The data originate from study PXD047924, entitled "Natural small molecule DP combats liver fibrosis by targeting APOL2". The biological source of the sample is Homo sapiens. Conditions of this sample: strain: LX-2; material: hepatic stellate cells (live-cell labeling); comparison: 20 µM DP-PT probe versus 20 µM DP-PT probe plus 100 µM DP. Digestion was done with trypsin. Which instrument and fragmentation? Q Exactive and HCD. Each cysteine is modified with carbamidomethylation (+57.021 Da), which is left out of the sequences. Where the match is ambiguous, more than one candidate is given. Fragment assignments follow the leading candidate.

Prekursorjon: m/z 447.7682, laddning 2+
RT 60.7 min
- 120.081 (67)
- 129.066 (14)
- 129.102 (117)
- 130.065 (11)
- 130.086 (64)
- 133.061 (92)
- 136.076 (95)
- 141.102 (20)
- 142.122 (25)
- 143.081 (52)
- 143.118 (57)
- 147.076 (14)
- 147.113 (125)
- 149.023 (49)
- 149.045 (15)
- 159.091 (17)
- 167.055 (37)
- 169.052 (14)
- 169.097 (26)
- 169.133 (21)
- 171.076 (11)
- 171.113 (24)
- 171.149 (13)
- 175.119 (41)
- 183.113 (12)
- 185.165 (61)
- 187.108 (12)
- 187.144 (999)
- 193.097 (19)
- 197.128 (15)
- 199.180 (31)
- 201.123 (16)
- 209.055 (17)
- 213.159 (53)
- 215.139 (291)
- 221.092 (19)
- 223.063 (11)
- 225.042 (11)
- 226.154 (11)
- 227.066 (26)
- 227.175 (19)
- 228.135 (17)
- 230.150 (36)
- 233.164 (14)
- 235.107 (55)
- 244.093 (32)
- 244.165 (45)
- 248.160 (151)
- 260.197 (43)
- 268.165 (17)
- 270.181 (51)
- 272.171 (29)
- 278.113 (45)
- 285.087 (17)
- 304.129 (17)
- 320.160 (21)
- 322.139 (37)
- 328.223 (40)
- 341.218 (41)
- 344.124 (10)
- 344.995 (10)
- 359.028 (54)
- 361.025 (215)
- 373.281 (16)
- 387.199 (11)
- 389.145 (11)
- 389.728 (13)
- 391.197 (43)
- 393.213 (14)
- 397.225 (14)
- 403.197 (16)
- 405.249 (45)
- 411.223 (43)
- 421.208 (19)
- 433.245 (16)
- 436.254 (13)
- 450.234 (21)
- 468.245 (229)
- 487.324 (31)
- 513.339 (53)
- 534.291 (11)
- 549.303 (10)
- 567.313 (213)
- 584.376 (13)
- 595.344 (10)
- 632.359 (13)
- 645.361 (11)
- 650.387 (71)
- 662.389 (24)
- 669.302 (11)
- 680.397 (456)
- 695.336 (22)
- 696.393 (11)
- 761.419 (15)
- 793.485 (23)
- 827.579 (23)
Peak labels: 147.11 is y_1 +K, 248.16 is y_2 +T, 411.22 is y_3 +Y, 468.25 is y_4 +G, 567.31 is y_5 +V, 680.40 is y_6 +L, 793.49 is y_7 +L, 215.14 is b_2 +TL, 328.22 is b_3 +L, 129.10 is y_1-H2O, 130.09 is y_1-NH3, 230.15 is y_2-H2O, 393.21 is y_3-H2O, 450.23 is y_4-H2O, 549.30 is y_5-H2O, 662.39 is y_6-H2O, 197.13 is b_2-H2O, 187.14 is a_2, 185.17 is internal LV-CO, 193.10 is internal GY-CO, 199.18 is internal LL-CO, 213.16 is internal LV, 221.09 is internal GY, 227.18 is internal LL, 270.18 is internal LVG, 304.13 is internal GYT-H2O, 320.16 is internal VGY, 322.14 is internal GYT, 421.21 is internal VGYT, 433.25 is internal LVGY, 136.08 is immonium Y
Proposed sequence: TLLVGYTK (high, 99%)
Modified residues: none
Elemental formula: C42H71N9O12
Precursor mass error: -0.4 ppm
Bond coverage: 7 of 7
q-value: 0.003
From protein: Vitamin D-binding protein (GC, Q3MHN5)
Residues: 173-180
Measured neutral mass: 893.522 Da
Specificity: one end was not made by the enzyme